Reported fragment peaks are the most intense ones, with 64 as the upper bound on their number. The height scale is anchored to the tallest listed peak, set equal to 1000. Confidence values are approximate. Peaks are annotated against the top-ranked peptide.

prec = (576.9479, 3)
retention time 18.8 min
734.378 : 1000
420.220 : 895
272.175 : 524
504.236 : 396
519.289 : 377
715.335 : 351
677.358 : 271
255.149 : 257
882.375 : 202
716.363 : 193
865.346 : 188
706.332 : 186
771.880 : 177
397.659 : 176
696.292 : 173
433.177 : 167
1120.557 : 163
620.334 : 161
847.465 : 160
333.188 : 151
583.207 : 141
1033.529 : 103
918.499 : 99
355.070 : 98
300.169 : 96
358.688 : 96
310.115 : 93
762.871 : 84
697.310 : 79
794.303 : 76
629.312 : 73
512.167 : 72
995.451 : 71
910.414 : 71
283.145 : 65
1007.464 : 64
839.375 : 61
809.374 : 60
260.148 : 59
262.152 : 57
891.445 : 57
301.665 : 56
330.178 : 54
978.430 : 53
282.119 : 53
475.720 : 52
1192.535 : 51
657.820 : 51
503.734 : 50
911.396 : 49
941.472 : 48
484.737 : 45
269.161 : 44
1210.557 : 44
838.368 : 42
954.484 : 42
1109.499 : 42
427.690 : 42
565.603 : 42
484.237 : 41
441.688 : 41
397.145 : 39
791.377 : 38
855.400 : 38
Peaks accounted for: y2 +SR at 262.15 | y3 +A at 333.19 | y4 +S at 420.22 | y5 +V at 519.29 | y5^2 at 260.15 | y6 +T at 620.33 | y7 +G at 677.36 | y8 +G at 734.38 | y9 +L at 847.47 | y10 +A at 918.50 | y11 +D at 1033.53 | y12 +S at 1120.56 | y13^2 +H at 629.31 | y14^2 +G at 657.82 | y15^2 +N(deam) at 715.34 | y16^2 +L at 771.88 | b2 +WL at 300.17 | b8 at 882.38 | b8^2 at 441.69 | b9 +L at 995.45 | b11 +GG at 1109.50 | b12 +T at 1210.56 | y6-H2O^2 at 301.67 | y7-H2O^2 at 330.18 | y8-H2O at 716.36 | y8-H2O^2 at 358.69 | y15-H2O^2 at 706.33 | y16-H2O^2 at 762.87 | b7-NH3 at 794.30 | b7-NH3^2 at 397.66 | b8-NH3 at 865.35 | b8-NH3^2 at 433.18 | b9-NH3 at 978.43 | b12-H2O at 1192.54 | a2 at 272.18 | int(GHS) at 282.12 | int(N(deam)GH) at 310.12 | int(N(deam)GHS) at 397.15
Sequence: WLN(deam)GHSDALGGTVSASR
Probability correct: 99%
Other candidates: none close
Modified residues: deamidation on N3
Precursor error: -0.5 ppm
Explained intensity: 76%
Backbone bonds with an ion: 15 of 16
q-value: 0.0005
Order not fixed by the main ion series: S16-R17

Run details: The sample originates from Myxococcus xanthus. Recorded for this sample: material: cells; treatment: biotin 100 µM and cephalexin 35 µg/ml; time: 4 h; medium: 1% CTT liquid medium; extract: streptavidin enrichment of biotinylated proteins, on-bead tryptic digest. Proteins were cut into peptides with trypsin. Note that the data were acquired on Orbitrap Exploris 480 with HCD fragmentation.